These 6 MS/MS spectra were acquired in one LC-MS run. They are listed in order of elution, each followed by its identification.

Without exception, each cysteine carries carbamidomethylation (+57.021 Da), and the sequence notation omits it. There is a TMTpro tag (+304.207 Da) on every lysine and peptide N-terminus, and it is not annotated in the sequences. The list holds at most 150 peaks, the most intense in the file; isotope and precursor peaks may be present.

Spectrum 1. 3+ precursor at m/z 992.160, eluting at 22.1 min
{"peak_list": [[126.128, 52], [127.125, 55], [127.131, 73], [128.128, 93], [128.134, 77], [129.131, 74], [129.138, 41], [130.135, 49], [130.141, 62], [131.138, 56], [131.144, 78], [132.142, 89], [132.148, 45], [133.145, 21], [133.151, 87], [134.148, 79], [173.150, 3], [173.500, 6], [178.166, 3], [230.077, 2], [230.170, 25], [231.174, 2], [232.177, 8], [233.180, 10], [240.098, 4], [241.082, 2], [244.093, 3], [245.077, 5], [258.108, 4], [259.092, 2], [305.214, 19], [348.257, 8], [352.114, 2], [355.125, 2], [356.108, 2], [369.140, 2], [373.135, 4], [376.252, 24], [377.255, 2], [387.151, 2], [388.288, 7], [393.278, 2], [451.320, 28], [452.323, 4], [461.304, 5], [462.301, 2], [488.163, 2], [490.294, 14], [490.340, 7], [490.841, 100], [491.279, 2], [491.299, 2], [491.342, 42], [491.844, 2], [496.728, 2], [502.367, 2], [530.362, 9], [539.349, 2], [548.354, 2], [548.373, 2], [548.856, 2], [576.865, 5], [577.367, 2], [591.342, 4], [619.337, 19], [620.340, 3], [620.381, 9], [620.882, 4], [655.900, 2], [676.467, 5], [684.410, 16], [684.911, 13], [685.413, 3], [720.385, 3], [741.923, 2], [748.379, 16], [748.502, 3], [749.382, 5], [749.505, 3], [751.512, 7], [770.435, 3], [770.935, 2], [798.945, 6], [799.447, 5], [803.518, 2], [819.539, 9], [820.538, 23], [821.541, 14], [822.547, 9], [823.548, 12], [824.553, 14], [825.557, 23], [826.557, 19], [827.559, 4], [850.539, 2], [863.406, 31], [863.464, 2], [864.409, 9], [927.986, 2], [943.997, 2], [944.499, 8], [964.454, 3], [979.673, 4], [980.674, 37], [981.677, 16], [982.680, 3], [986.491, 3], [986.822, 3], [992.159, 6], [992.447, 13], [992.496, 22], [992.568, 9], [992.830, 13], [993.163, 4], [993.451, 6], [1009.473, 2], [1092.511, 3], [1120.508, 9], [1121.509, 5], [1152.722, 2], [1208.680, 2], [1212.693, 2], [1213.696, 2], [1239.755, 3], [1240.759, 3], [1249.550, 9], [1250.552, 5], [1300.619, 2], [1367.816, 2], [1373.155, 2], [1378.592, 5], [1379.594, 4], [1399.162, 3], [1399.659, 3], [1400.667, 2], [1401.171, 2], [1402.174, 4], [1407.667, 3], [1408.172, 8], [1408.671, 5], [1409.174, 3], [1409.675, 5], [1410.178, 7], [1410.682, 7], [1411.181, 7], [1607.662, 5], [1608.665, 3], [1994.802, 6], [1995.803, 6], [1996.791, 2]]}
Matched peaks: 451.32: y1 +K, 980.67: y3 +PK, 490.84: y3^2, 548.35: y4^2 +D, 1152.72: y5 +G, 576.87: y5^2, 1239.76: y6 +S, 620.38: y6^2, 655.90: y7^2 +A, 1367.82: y8 +G, 684.41: y8^2, 741.92: y9^2 +D, 770.44: y10^2 +G, 798.95: y11^2 +G, 863.46: y12^2 +E, 927.99: y13^2 +E, 376.25: b1 +A, 490.29: b2 +N, 619.34: b3 +E, 748.38: b4 +E, 863.41: b5 +D, 1120.51: b7 +EQ, 1249.55: b8 +E, 1378.59: b9 +E, 1607.66: b12 +GGD, 1994.80: b17, 539.35: y4-H2O^2, 348.26: a1, 462.30: a2, 591.34: a3, 720.39: a4, 1092.51: a7, 986.49: precursor-NH3^3, 992.16: precursor^3, 230.08: internal GGD, 240.10: internal EQ-H2O, 241.08: internal EE-H2O, 244.09: internal NE, 245.08: internal ED, 258.11: internal EQ, 259.09: internal EE, 355.13: internal NEE-H2O, 369.14: internal EQE-H2O, 373.14: internal NEE, 387.15: internal EQE, 488.16: internal NEED, 502.37: internal PK-CO, 530.36: internal PK, 305.21: intact tag, 126.13: tag reporter, 127.13: tag reporter, 127.13: tag reporter, 128.13: tag reporter, 128.13: tag reporter, 129.13: tag reporter, 129.14: tag reporter, 130.14: tag reporter, 130.14: tag reporter, 131.14: tag reporter, 131.14: tag reporter, 132.14: tag reporter, 132.15: tag reporter, 133.15: tag reporter, 133.15: tag reporter, 134.15: tag reporter, 377.26: b1 isotope, 452.32: y1 isotope, 491.34: y3^2 isotope, 491.84: y3^2 2nd isotope, 548.86: y4^2 isotope, 577.37: y5^2 isotope, 620.34: b3 isotope, 620.88: y6^2 isotope, 684.91: y8^2 isotope, 685.41: y8^2 2nd isotope, 749.38: b4 isotope, 770.94: y10^2 isotope, 799.45: y11^2 isotope, 864.41: b5 isotope, 981.68: y3 isotope, 982.68: y3 2nd isotope, 986.82: precursor-NH3^3 isotope, 1121.51: b7 isotope, 1240.76: y6 isotope, 1250.55: b8 isotope, 1379.59: b9 isotope, 1608.67: b12 isotope, 1995.80: b17 isotope, 1996.79: b17 2nd isotope
Hits:
* ANEEDEQEEGGDGASGDPKK	very high

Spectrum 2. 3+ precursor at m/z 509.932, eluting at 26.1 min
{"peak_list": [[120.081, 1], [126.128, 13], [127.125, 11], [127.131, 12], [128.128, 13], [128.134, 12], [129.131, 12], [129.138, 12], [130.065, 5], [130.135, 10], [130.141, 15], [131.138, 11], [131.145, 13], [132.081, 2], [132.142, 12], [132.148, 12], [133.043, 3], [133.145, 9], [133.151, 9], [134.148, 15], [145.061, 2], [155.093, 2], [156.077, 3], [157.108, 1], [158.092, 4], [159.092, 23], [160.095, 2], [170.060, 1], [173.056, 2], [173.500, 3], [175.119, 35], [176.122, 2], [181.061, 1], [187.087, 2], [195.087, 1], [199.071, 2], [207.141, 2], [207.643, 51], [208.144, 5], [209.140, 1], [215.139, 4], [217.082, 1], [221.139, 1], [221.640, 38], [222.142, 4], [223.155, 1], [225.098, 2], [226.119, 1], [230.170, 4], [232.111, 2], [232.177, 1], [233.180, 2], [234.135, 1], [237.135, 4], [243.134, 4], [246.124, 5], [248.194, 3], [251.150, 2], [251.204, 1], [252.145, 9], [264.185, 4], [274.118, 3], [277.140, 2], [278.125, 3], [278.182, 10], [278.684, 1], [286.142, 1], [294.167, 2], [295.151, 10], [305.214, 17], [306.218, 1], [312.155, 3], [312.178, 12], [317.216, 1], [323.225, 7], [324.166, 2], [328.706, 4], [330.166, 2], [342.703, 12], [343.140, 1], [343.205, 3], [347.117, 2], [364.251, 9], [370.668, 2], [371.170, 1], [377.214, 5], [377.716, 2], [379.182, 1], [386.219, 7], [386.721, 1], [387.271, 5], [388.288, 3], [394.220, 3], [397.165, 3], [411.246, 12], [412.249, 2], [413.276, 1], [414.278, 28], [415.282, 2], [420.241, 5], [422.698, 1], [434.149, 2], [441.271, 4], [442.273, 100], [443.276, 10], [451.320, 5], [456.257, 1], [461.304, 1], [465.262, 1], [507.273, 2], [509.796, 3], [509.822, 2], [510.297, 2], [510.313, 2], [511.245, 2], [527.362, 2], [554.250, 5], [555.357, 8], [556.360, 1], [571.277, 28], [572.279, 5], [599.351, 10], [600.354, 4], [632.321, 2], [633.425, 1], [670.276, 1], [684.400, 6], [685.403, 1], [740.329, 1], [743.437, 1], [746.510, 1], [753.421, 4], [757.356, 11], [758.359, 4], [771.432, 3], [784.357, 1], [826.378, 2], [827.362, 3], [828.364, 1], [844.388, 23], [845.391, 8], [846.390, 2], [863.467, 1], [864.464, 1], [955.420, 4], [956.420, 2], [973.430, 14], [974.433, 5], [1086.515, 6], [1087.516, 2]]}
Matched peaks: 175.12: y1 +R, 312.18: y2 +H, 411.25: y3 +V, 571.28: y4 +C, 286.14: y4^2, 757.36: y5 +W, 379.18: y5^2, 844.39: y6 +S, 422.70: y6^2, 973.43: y7 +E, 1086.52: y8 +L, 442.27: b1 +H, 221.64: b1^2, 555.36: b2 +L, 278.18: b2^2, 684.40: b3 +E, 342.70: b3^2, 771.43: b4 +S, 386.22: b4^2, 157.11: y1-H2O, 158.09: y1-NH3, 294.17: y2-H2O, 295.15: y2-NH3, 394.22: y3-NH3, 554.25: y4-NH3, 740.33: y5-NH3, 370.67: y5-NH3^2, 826.38: y6-H2O, 827.36: y6-NH3, 955.42: y7-H2O, 753.42: b4-H2O, 377.21: b4-H2O^2, 414.28: a1, 527.36: a2, 743.44: a4, 199.07: internal ES-H2O, 209.14: internal VH-CO, 215.14: internal LE-CO, 217.08: internal ES, 237.14: internal VH, 243.13: internal LE, 246.12: internal SW-CO, 274.12: internal SW, 312.16: internal LES-H2O, 330.17: internal LES, 347.12: internal WC, 397.17: internal CVH, 434.15: internal SWC, 133.04: imm C(cam), 159.09: imm W, 305.21: intact tag, 126.13: tag reporter, 127.13: tag reporter, 127.13: tag reporter, 128.13: tag reporter, 128.13: tag reporter, 129.13: tag reporter, 129.14: tag reporter, 130.14: tag reporter, 130.14: tag reporter, 131.14: tag reporter, 131.15: tag reporter, 132.14: tag reporter, 132.15: tag reporter, 133.15: tag reporter, 133.15: tag reporter, 134.15: tag reporter, 160.10: imm W isotope, 176.12: y1 isotope, 222.14: b1^2 isotope, 278.68: b2^2 isotope, 306.22: intact tag isotope, 343.21: b3^2 isotope, 371.17: y5-NH3^2 isotope, 377.72: b4-H2O^2 isotope, 386.72: b4^2 isotope, 412.25: y3 isotope, 415.28: a1 isotope, 443.28: b1 isotope, 556.36: b2 isotope, 572.28: y4 isotope, 685.40: b3 isotope, 758.36: y5 isotope, 828.36: y6-NH3 isotope, 845.39: y6 isotope, 846.39: y6 2nd isotope, 956.42: y7-H2O isotope, 974.43: y7 isotope, 1087.52: y8 isotope
Hits:
* HLESWCVHR	very high

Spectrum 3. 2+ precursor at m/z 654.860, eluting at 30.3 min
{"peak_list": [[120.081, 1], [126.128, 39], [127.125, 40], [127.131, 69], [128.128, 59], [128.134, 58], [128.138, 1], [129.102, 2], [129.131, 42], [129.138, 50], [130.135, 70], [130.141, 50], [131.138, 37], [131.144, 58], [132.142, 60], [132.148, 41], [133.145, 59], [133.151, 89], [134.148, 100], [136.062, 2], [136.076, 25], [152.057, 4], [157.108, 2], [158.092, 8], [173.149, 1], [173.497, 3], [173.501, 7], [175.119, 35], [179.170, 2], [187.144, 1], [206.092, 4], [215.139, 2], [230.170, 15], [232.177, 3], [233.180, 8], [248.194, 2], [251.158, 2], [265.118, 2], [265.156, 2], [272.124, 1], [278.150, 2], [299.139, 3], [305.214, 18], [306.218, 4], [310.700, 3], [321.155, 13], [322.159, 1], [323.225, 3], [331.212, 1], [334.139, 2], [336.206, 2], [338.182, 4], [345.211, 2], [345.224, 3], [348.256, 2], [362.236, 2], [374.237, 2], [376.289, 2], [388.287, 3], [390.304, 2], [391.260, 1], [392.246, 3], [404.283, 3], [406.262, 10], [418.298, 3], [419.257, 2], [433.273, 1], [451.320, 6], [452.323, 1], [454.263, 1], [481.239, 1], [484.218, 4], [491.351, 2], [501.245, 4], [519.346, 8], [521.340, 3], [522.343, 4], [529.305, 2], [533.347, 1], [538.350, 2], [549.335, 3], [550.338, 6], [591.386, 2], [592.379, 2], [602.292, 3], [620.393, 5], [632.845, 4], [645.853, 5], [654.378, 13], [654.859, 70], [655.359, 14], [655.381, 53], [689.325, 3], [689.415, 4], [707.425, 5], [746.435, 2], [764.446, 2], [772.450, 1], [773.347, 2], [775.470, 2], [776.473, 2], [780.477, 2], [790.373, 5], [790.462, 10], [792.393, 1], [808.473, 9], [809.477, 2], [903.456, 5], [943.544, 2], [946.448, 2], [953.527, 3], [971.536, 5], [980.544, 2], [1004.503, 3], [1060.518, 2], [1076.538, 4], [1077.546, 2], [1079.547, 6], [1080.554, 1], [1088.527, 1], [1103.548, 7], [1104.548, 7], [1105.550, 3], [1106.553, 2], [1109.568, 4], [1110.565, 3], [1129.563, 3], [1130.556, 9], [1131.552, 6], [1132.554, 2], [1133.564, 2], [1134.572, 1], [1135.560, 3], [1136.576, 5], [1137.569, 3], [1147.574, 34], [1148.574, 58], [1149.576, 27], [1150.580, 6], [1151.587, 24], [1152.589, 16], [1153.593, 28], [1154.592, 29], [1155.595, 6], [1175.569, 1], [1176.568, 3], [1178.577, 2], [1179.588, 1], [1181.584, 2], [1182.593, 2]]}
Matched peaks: 175.12: y1 +R, 338.18: y2 +Y, 501.25: y3 +Y, 602.29: y4 +T, 689.33: y5 +S, 790.37: y6 +T, 903.46: y7 +I, 406.26: b1 +T, 519.35: b2 +I, 620.39: b3 +T, 707.43: b4 +S, 808.47: b5 +T, 971.54: b6 +Y, 157.11: y1-H2O, 158.09: y1-NH3, 321.16: y2-NH3, 484.22: y3-NH3, 773.35: y6-NH3, 689.42: b4-H2O, 790.46: b5-H2O, 953.53: b6-H2O, 491.35: a2, 780.48: a5, 943.54: a6, 645.85: precursor-H2O^2, 654.86: precursor^2, 136.08: imm Y, 305.21: intact tag, 126.13: tag reporter, 127.13: tag reporter, 127.13: tag reporter, 128.13: tag reporter, 128.13: tag reporter, 128.14: tag reporter, 129.13: tag reporter, 129.14: tag reporter, 130.14: tag reporter, 130.14: tag reporter, 131.14: tag reporter, 131.14: tag reporter, 132.14: tag reporter, 132.15: tag reporter, 133.15: tag reporter, 133.15: tag reporter, 134.15: tag reporter, 306.22: intact tag isotope, 322.16: y2-NH3 isotope, 655.36: precursor^2 isotope, 809.48: b5 isotope
Hits:
* TITSTYYR	very high

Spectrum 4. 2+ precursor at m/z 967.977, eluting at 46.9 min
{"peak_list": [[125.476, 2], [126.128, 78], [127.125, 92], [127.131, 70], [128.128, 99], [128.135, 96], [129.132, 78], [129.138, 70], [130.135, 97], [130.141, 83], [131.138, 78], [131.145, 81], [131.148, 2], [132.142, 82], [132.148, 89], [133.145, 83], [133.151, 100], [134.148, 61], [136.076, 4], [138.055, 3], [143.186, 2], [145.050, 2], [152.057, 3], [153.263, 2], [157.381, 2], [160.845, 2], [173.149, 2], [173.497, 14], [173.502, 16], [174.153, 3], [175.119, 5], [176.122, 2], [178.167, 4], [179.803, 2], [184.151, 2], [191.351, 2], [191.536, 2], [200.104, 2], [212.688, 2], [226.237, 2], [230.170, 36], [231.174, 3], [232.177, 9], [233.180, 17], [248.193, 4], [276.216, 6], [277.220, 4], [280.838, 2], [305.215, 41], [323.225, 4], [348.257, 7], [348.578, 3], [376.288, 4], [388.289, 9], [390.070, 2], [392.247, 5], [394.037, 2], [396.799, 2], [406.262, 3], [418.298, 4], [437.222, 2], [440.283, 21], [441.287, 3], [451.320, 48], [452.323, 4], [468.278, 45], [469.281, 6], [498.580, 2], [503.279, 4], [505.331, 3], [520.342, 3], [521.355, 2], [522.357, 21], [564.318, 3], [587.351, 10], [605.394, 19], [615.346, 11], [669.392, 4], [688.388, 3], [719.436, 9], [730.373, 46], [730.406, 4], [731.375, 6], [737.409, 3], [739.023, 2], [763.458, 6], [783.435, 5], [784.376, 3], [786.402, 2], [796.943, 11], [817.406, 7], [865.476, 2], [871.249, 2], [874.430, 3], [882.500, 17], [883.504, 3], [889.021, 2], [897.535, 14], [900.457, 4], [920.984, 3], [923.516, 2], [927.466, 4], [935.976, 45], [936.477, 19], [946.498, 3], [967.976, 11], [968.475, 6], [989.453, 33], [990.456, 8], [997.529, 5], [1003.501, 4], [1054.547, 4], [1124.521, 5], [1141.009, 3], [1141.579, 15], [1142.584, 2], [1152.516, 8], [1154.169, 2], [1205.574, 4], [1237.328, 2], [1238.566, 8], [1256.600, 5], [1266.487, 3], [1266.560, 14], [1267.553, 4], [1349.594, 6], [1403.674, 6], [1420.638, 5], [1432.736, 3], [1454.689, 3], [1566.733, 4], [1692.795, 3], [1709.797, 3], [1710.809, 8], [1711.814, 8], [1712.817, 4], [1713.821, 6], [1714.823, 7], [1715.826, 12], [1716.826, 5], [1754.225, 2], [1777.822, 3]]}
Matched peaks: 451.32: y1 +K, 522.36: y2 +A, 669.39: y3 +M[Oxidation], 783.44: y4 +N, 946.50: y5 +Y, 1205.57: y8 +SGD, 468.28: b1 +Y, 615.35: b2 +F, 730.37: b3 +D, 817.41: b4 +S, 874.43: b5 +G, 989.45: b6 +D, 1152.52: b7 +Y, 1266.56: b8 +N, 505.33: y2-NH3, 605.39: y3-CH4SO, 719.44: y4-CH4SO, 882.50: y5-CH4SO, 997.53: y6-CH4SO, 1054.55: y7-CH4SO, 1141.58: y8-CH4SO, 1256.60: y9-CH4SO, 1403.67: y10-CH4SO, 1349.59: b9-CH4SO, 1420.64: b10-CH4SO, 440.28: a1, 587.35: a2, 1124.52: a7, 1238.57: a8, 935.98: precursor-CH4SO^2, 967.98: precursor^2, 136.08: imm Y, 305.22: intact tag, 126.13: tag reporter, 127.13: tag reporter, 127.13: tag reporter, 128.13: tag reporter, 128.14: tag reporter, 129.13: tag reporter, 129.14: tag reporter, 130.14: tag reporter, 130.14: tag reporter, 131.14: tag reporter, 131.15: tag reporter, 131.15: tag reporter, 132.14: tag reporter, 132.15: tag reporter, 133.15: tag reporter, 133.15: tag reporter, 134.15: tag reporter, 441.29: a1 isotope, 452.32: y1 isotope, 469.28: b1 isotope, 731.38: b3 isotope, 883.50: y5-CH4SO isotope, 936.48: precursor-CH4SO^2 isotope, 968.48: precursor^2 isotope, 990.46: b6 isotope, 1142.58: y8-CH4SO isotope, 1267.55: b8 isotope
Hits:
* YFDSGDYNM[Oxidation]AK	very high

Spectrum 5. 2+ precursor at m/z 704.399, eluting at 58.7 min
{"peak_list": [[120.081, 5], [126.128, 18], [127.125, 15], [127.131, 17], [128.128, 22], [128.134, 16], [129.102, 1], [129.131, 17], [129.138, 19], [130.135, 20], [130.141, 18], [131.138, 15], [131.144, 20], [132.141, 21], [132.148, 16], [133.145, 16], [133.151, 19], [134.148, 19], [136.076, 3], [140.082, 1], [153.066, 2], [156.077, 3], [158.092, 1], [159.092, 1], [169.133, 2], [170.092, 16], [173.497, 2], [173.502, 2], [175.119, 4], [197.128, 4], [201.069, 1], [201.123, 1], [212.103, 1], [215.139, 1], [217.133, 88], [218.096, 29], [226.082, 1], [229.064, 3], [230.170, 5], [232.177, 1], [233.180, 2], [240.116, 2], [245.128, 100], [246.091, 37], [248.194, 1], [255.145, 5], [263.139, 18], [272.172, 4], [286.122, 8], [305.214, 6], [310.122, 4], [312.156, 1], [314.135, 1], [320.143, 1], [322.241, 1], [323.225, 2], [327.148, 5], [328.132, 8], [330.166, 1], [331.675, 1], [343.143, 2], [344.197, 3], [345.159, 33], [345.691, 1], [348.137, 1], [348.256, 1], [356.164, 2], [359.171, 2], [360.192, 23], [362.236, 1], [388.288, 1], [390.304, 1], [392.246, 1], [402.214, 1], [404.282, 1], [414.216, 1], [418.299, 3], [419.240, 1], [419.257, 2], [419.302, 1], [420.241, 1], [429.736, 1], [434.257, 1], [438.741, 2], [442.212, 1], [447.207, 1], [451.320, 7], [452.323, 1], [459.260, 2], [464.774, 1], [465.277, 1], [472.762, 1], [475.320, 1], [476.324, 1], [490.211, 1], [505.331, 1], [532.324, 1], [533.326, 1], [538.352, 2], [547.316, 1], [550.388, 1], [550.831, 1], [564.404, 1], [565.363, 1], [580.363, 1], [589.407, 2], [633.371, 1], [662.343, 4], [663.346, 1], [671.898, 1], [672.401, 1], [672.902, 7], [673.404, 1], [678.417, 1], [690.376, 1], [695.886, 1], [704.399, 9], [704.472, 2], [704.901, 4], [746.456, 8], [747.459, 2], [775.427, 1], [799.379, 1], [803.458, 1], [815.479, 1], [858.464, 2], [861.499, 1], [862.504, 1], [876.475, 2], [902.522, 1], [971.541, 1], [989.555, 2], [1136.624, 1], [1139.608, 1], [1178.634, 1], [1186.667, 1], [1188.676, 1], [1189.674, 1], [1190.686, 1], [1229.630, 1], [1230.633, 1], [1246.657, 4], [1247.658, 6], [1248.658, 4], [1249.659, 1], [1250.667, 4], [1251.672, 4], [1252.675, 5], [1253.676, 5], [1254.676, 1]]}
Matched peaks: 175.12: y1 +R, 272.17: y2 +P, 419.24: y3 +F, 532.32: y4 +L, 633.37: y5 +T, 746.46: y6 +I, 419.26: b1 +N, 547.32: b2 +Q, 662.34: b3 +D, 775.43: b4 +I, 876.48: b5 +T, 989.56: b6 +L, 1136.62: b7 +F, 158.09: y1-NH3, 255.15: y2-NH3, 402.21: y3-NH3, 858.46: b5-H2O, 971.54: b6-H2O, 695.89: precursor-NH3^2, 704.40: precursor^2, 120.08: imm F, 305.21: intact tag, 126.13: tag reporter, 127.13: tag reporter, 127.13: tag reporter, 128.13: tag reporter, 128.13: tag reporter, 129.13: tag reporter, 129.14: tag reporter, 130.14: tag reporter, 130.14: tag reporter, 131.14: tag reporter, 131.14: tag reporter, 132.14: tag reporter, 132.15: tag reporter, 133.15: tag reporter, 133.15: tag reporter, 134.15: tag reporter, 420.24: y3 isotope, 533.33: y4 isotope, 663.35: b3 isotope, 704.90: precursor^2 isotope, 747.46: y6 isotope
Hits:
* NQDITLFPR	high

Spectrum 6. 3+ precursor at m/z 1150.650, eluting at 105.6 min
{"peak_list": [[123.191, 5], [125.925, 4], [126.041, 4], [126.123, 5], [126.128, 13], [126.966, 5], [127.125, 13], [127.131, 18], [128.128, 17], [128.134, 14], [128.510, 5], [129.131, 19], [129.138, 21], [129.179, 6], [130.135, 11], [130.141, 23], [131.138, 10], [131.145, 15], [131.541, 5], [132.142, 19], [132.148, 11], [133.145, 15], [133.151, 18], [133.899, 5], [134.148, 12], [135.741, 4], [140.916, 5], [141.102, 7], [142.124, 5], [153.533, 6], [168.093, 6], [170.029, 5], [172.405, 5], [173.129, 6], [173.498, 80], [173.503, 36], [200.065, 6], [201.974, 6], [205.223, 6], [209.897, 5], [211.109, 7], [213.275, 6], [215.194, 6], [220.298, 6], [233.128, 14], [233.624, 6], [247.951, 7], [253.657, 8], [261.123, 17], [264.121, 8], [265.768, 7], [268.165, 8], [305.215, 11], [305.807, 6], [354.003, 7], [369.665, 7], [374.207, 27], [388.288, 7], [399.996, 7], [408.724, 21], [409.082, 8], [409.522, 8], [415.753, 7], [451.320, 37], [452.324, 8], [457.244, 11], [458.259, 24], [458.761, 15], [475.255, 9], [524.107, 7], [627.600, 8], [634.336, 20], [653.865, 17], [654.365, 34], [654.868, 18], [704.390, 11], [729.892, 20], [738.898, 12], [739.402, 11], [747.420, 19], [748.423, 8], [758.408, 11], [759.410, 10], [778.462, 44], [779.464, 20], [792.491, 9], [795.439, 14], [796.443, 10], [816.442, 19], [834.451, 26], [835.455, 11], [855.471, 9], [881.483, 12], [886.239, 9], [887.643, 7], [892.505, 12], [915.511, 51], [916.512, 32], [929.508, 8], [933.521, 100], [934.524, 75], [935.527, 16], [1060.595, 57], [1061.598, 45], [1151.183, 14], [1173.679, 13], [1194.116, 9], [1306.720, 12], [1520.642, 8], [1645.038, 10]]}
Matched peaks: 451.32: y1 +K, 778.46: y4 +PTE, 892.51: y5 +N, 1060.60: y7 +PA, 1173.68: y8 +L, 634.34: b3 +EAE, 747.42: b4 +I, 834.45: b5 +S, 933.52: b6 +V, 1306.72: b9 +PYL, 816.44: b5-H2O, 915.51: b6-H2O, 374.21: internal PYL, 475.26: internal PYLT, 305.22: intact tag, 126.12: tag reporter, 126.13: tag reporter, 127.13: tag reporter, 127.13: tag reporter, 128.13: tag reporter, 128.13: tag reporter, 129.13: tag reporter, 129.14: tag reporter, 130.14: tag reporter, 130.14: tag reporter, 131.14: tag reporter, 131.15: tag reporter, 132.14: tag reporter, 132.15: tag reporter, 133.15: tag reporter, 133.15: tag reporter, 134.15: tag reporter, 452.32: y1 isotope, 748.42: b4 isotope, 779.46: y4 isotope, 835.46: b5 isotope, 916.51: b6-H2O isotope, 934.52: b6 isotope, 935.53: b6 2nd isotope, 1061.60: y7 isotope
Hits:
* EAEISVPYLTSITALVVWLPANPTEK	high

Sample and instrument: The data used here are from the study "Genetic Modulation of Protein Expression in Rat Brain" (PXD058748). The origin of the sample is Rattus norvegicus. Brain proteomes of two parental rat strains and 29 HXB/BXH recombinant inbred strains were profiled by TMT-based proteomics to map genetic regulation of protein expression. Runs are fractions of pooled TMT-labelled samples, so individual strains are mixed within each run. Conditions of this sample: material: whole brain. The peptides result from digestion with trypsin. Instrument: Orbitrap Fusion; fragmentation: HCD.